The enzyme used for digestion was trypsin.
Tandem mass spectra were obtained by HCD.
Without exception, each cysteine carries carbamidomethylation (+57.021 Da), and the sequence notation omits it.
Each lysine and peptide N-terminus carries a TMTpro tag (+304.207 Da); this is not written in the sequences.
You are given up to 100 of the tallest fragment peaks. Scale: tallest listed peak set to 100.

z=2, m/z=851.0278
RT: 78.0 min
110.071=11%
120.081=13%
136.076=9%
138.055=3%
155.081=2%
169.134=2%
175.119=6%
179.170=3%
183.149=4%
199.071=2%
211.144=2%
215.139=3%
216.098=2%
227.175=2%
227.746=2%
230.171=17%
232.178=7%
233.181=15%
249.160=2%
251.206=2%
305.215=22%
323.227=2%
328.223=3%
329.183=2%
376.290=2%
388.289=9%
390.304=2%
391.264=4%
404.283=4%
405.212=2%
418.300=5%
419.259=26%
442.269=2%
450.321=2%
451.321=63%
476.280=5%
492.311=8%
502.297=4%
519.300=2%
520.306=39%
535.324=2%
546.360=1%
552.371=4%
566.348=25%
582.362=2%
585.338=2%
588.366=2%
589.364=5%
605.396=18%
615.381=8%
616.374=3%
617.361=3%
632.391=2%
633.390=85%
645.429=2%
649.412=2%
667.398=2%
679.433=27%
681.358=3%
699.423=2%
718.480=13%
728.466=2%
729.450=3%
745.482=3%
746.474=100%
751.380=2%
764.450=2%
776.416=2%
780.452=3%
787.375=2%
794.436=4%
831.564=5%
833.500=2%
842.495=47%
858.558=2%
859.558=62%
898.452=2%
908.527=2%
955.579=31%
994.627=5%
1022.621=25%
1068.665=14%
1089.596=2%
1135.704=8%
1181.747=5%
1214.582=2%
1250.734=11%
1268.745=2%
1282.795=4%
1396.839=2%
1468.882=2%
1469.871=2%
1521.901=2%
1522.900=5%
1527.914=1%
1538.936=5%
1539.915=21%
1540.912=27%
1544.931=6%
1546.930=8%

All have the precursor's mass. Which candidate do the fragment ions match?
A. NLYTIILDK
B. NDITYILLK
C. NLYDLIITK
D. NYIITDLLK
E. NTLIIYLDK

NTLIIYLDK, option E. Count the b and y ions that match: 8 for A, 4 for B, 5 for C, 4 for D and 16 for E.

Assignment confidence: 0.99
Labelled peaks:
  746.474 b(4)
  633.390 b(3)
  451.321 y(1)
  859.558 b(5)
  842.495 y(4)
  520.306 b(2)
  955.579 y(5)
  679.433 y(3)
  419.259 b(1)
  566.348 y(2)
  1022.621 b(6)
  305.215 intact tag
  605.396 a(3)
  1068.665 y(6)
  718.480 a(4)
  1250.734 b(8)
  136.076 Imm-Y
  492.311 a(2)
  1135.704 b(7)
  615.381 b(3)-18
  831.564 a(5)
  994.627 a(6)
  1181.747 y(7)
  391.264 a(1)
  502.297 b(2)-18
  1282.795 y(8)
  729.450 b(4)-17
  328.223 int TLI
  215.139 int TL
  728.466 b(4)-18
  227.175 int LI